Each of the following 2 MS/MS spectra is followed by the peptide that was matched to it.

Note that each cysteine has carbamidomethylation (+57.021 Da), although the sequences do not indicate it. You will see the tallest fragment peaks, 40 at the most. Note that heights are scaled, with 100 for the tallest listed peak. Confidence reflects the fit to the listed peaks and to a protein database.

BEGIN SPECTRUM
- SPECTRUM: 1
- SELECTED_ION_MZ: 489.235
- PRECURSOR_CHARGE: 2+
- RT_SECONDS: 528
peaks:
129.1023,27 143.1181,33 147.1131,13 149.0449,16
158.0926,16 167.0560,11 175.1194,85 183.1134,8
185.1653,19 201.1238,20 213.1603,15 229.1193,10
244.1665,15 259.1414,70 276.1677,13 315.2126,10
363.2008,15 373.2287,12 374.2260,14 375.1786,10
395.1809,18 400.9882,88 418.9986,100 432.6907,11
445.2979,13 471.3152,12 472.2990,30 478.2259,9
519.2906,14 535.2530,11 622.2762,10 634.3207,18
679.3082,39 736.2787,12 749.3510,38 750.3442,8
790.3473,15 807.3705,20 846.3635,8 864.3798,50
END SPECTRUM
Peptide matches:
1. AVQGSGDTSR (very strong, 98%)
Calculated monoisotopic mass: 976.4574 Da
Species: Homo sapiens
Ion assignments:
143.1181,a2
158.0926,y1-NH3
175.1194,y1
363.2008,y3
395.1809,y8-H2O++
478.2259,y4
535.2530,y5
622.2762,y6
679.3082,y7
790.3473,y8-NH3
807.3705,y8
Likely interfering peptide: LDDDSERK, 2+, precursor 489.23. Ions: y1 147.1131, b2 229.1193, y4 519.2906, y5 634.3207, y6 749.3510, y7 864.3798

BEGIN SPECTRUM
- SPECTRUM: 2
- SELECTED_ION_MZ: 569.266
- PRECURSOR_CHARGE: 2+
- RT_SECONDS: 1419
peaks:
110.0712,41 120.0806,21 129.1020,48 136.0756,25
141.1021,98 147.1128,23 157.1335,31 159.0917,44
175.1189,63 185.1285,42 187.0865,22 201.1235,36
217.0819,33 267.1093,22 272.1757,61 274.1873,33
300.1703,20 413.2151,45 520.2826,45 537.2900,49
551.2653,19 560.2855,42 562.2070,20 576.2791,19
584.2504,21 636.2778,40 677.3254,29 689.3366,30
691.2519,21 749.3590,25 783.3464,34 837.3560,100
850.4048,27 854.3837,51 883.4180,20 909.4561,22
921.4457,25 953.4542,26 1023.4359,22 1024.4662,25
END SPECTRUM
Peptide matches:
1. TDATLSCDVR (very strong, 98%)
Calculated monoisotopic mass: 1136.5132 Da
Species: Homo sapiens
Ion assignments:
175.1189,y1
217.0819,b2
274.1873,y2
636.2778,y5
749.3590,y6
850.4048,y7
921.4457,y8
Likely interfering peptide: LWCTYHEK, 2+, precursor 568.76. Ions: y1 147.1128, b2 300.1703, y3 413.2151, y4 576.2791, y5 677.3254, y6 837.3560, y7 1023.4359

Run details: Sample source (organism): Homo sapiens. Digestion was done with trypsin. How were the spectra acquired? On Orbitrap Fusion Lumos, using HCD.